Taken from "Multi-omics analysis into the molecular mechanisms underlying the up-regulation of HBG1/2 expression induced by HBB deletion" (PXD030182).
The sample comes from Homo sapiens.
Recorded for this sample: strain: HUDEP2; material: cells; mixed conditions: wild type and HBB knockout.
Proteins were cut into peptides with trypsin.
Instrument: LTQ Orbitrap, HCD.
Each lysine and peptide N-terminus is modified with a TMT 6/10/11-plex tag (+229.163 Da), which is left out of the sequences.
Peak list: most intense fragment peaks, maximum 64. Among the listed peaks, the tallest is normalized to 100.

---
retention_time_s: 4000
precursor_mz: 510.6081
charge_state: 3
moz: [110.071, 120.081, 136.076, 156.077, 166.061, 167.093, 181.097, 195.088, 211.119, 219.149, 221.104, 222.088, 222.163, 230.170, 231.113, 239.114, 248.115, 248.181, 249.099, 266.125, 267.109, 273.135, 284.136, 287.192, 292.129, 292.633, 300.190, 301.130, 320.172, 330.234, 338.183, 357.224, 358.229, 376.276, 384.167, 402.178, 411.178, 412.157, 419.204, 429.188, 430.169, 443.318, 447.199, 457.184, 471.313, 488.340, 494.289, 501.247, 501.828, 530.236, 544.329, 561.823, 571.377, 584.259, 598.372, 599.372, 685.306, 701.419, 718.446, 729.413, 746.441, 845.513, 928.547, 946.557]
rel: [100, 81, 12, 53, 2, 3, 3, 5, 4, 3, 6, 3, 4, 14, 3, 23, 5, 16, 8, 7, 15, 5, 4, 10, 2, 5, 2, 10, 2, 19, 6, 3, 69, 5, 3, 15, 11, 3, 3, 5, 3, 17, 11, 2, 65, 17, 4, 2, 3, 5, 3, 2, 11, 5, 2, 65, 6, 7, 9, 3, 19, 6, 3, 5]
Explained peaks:
imm(H): 110.071
imm(F): 120.081
imm(Y): 136.076
y1: 156.077
internal TH-CO: 211.119
internal TH-H2O: 221.104
whole tag: 230.170
internal TH: 239.114
y2-H2O: 266.125
y2-NH3: 267.109
internal HY-CO: 273.135
y2: 284.136
b1: 287.192
internal YQ: 292.129
y4^2+: 292.633
internal HY: 301.130
internal VTH-H2O: 320.172
a2: 330.234
internal VTH: 338.183
b2: 358.229
internal THY-H2O: 384.167
internal THY: 402.178
y3-H2O: 429.188
y3-NH3: 430.169
a3: 443.318
y3: 447.199
b3: 471.313
internal VTHY: 501.247
internal THYQ: 530.236
a4: 571.377
y4: 584.259
b4: 599.372
y5: 685.306
a5: 718.446
b5-NH3: 729.413
b5: 746.441
b6: 845.513
b7-H2O: 928.547
b7: 946.557
ID: GAIQFVTHYQH (almost certain, 99%)
Modifications: only the fixed ones
Theoretical neutral mass: 1528.7990 Da
Mass error: +2.3 ppm
Matched intensity: 85%
Bonds covered: 10 of 10
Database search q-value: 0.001
Species: Homo sapiens
Observed mass: 1528.802 Da
Termini: one end was not made by the enzyme
Order taken from the database: none